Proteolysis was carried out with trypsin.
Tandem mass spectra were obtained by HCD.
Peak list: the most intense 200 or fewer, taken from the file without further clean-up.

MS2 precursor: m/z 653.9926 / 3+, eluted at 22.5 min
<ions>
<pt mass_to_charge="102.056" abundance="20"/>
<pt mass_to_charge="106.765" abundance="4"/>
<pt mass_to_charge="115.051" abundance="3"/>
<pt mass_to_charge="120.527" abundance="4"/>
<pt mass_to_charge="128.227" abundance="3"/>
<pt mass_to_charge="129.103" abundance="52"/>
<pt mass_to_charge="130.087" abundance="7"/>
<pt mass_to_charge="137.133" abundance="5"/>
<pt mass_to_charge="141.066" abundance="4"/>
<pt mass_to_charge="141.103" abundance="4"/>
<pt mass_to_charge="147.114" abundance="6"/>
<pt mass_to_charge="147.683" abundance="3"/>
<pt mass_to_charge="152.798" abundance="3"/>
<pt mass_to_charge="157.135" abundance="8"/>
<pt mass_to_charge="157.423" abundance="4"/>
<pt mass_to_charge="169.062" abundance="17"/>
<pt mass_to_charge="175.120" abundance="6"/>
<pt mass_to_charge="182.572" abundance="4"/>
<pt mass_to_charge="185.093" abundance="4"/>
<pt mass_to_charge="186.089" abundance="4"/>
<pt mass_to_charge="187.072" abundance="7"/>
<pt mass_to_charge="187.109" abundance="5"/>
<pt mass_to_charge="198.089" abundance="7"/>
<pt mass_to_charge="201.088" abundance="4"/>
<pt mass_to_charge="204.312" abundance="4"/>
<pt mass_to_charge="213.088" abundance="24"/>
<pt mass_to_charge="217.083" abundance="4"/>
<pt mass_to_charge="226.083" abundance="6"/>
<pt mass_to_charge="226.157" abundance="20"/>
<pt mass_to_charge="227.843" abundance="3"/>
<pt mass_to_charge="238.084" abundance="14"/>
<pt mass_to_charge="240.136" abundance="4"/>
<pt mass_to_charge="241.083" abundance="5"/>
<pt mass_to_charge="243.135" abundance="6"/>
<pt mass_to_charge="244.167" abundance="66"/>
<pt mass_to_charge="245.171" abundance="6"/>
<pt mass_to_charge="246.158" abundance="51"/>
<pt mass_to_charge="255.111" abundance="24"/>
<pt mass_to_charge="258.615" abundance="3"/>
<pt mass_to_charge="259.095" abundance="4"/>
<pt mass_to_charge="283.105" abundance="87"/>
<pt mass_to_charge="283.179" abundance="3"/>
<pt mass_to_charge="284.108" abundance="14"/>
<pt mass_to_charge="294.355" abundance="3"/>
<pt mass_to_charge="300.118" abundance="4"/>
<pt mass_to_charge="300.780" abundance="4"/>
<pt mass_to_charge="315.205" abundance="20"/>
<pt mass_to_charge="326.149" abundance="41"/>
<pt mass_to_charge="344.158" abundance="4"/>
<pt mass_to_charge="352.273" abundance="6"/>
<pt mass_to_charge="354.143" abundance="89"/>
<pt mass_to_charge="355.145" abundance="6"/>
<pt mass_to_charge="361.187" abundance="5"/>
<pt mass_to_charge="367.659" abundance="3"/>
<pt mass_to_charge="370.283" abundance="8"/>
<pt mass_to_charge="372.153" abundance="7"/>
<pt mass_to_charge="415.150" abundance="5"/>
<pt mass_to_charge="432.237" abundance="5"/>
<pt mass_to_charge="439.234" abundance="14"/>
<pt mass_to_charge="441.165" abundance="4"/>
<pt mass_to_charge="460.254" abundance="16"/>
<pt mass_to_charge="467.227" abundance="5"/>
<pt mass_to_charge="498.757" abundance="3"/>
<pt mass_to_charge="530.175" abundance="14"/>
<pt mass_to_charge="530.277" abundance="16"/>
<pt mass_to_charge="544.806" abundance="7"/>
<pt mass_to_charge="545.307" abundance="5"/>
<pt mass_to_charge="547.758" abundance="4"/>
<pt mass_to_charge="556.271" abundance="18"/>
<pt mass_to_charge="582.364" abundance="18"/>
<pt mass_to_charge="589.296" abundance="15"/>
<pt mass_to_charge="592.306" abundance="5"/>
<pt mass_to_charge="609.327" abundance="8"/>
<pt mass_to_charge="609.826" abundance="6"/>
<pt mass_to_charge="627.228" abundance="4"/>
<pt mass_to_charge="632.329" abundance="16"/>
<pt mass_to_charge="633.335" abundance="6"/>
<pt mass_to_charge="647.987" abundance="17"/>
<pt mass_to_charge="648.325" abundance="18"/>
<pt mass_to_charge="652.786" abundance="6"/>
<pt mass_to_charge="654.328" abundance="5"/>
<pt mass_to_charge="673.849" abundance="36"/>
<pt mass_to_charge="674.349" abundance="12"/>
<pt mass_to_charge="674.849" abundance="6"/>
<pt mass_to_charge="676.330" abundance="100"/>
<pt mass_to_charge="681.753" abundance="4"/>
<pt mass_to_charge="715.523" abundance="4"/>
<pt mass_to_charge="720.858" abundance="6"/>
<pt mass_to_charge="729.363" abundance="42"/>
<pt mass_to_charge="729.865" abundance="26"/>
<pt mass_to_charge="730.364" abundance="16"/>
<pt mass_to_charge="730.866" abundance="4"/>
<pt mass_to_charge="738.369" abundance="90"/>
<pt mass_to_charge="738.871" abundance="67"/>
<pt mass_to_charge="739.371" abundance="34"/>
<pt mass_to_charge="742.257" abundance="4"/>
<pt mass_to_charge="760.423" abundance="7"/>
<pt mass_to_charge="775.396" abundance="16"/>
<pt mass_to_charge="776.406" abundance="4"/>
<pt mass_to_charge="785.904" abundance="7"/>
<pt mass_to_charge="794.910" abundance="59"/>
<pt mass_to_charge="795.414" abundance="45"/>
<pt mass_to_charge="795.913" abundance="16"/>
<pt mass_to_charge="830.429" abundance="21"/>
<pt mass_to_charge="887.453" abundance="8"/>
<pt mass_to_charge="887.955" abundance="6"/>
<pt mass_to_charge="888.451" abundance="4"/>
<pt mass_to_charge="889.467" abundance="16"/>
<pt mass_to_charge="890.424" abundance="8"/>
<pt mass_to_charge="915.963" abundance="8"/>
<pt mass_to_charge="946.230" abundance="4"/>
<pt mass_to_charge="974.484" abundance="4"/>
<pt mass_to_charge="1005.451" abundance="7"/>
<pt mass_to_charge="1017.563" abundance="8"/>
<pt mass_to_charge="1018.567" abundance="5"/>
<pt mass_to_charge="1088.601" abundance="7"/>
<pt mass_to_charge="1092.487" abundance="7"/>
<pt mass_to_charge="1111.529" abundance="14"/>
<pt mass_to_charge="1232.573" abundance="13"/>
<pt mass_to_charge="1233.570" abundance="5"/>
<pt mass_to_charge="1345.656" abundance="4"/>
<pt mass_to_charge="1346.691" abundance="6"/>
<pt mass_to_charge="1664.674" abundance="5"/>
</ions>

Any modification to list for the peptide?
No modifications to list.

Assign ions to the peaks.
y1	147.11
y2	244.17
y3	315.21
y6	632.33
y7	760.42
y8	889.47
y9	1017.56
y10	1088.60
y10²⁺	544.81
y11²⁺	609.33
y12	1346.69
y12²⁺	673.85
y13²⁺	738.37
y14²⁺	794.91
y15²⁺	830.43
y17²⁺	887.45
y18²⁺	915.96
b2	187.07
b5	372.15
y1-H2O	129.10
y1-NH3	130.09
y2-H2O	226.16
y13-H2O²⁺	729.36
y14-H2O²⁺	785.90
b2-H2O	169.06
b3-H2O	226.08
b4-H2O	283.11
b5-H2O	354.14
b6-H2O	467.23
a1	102.06
a5	344.16
precursor-H2O³⁺	647.99
internal GG	115.05
internal GGA	186.09
internal EA	201.09
internal SE	217.08
internal EE-H2O	241.08
internal IE	243.14
internal EE	259.10
y2 13C	245.17
b4-H2O 13C	284.11
b5-H2O 13C	355.15
y10²⁺ 13C	545.31
y11²⁺ 13C	609.83
y6 13C	633.34
precursor-H2O³⁺ 13C	648.33
y12²⁺ 13C	674.35
y12²⁺ 13C2	674.85
y13-H2O²⁺ 13C	729.87
y13-H2O²⁺ 13C2	730.36
y13-H2O²⁺ 13C3	730.87
y13²⁺ 13C	738.87
y13²⁺ 13C2	739.37
y14²⁺ 13C	795.41
y14²⁺ 13C2	795.91
y17²⁺ 13C	887.96
y17²⁺ 13C2	888.45
y9 13C	1018.57

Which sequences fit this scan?
EGGGAIEEEAKEKTSEAPK
ID confidence: 0.99
Not ruled out: nothing close

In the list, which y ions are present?
y1, y2, y3, y6, y7, y8, y9, y10, y11, y12, y13, y14, y15, y17 and y18.

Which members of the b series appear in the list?
b2 and b5.

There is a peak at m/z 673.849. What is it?
mz=673.849; ion=y12²⁺; description=the last 12 residues (EEAKEKTSEAPK), charge 2+

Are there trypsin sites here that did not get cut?
2 (after K11 and K13).